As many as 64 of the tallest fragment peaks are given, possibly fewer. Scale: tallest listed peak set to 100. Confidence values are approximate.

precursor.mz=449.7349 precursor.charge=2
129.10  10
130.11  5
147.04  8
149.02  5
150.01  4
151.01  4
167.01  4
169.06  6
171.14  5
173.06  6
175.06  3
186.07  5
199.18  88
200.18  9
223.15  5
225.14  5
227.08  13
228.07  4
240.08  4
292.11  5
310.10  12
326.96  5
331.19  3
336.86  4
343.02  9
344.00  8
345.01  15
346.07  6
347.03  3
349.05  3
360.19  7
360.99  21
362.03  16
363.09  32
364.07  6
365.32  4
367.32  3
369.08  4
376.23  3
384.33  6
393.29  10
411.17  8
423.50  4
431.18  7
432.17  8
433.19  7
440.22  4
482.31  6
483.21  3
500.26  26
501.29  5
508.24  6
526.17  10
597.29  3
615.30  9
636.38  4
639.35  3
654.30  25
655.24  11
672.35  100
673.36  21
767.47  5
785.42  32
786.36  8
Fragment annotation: y1 at 147.04, y3 at 363.09, y4 at 500.26, y5 at 615.30, y6 at 672.35, y7 at 785.42, y7^2 at 393.29, b2 at 227.08, y1-H2O at 129.10, y4-H2O at 482.31, y5-H2O at 597.29, y6-H2O at 654.30, y7-H2O at 767.47, a2 at 199.18, y3 M+1 at 364.07, y4 M+1 at 501.29, y6 M+1 at 673.36, y7 M+1 at 786.36
Putative IDs:
#1 IIGDHTDK - 99%
PTMs: none
Chemical formula: C38H63N11O14
Precursor error: -0.4 ppm
Intensity explained: 59%
Bond coverage: 6 of 7
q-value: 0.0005
Protein: Pyruvate:ferredoxin oxidoreductase (Ccel_0016, B8I3S7)
Residues: 441-448
Organism: Ruminiclostridium cellulolyticum
Order taken from the database: T6-D7

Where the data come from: Sample conditions: organism: Ruminiclostridium cellulolyticum + Desulfovibrio vulgaris + Methanospirillum hungatei + Methanosaeta concilii; strain: H10 + Hildenborough + JF-1 + GP6; material: cells (quad-culture cell pellet); medium: modified VM medium with 10 g/L cellulose. The digestion used trypsin. Instrument and fragmentation method: LTQ Orbitrap Elite, HCD. Fragments were measured at unit resolution, so match them within 0.5 m/z.